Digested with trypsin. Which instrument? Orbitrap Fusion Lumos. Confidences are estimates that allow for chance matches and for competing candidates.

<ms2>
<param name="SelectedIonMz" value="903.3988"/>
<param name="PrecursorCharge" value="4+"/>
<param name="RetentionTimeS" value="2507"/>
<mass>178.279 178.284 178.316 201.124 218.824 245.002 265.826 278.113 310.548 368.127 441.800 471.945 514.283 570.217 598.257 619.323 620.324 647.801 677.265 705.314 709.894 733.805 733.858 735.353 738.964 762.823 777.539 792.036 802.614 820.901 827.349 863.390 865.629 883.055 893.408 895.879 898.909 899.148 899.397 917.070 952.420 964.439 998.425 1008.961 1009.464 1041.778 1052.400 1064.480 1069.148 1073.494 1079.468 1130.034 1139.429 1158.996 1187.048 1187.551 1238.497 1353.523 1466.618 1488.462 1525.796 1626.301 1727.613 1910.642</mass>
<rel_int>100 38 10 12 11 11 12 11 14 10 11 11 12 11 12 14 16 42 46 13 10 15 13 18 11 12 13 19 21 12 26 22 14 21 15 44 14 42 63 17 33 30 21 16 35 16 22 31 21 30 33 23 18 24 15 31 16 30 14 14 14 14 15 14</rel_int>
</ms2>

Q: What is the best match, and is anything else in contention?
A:
1. YNEHEDYTSVDIQLIHEDDSKDTEDEALMR - 0.99

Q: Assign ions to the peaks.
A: 278.113: b_2, 570.217: b_9 2+, 619.323: y_5, 647.801: y_11 2+, 677.265: b_11 2+, 705.314: y_12 2+, 733.805: b_12 2+, 762.823: y_13 2+, 827.349: y_14 2+, 863.390: y_7, 883.055: b_22 3+, 895.879: y_15 2+, 899.148: parent-NH3 4+, 899.397: parent-NH3 4+ isotope, 952.420: y_16 2+, 964.439: y_8, 1008.961: y_17 2+, 1009.464: y_17 2+ isotope, 1052.400: b_8, 1064.480: y_18-NH3 2+, 1079.468: y_9, 1139.429: b_9, 1158.996: b_19 2+, 1187.048: y_20 2+, 1187.551: y_20 2+ isotope, 1238.497: b_10, 1353.523: b_11, 1466.618: b_12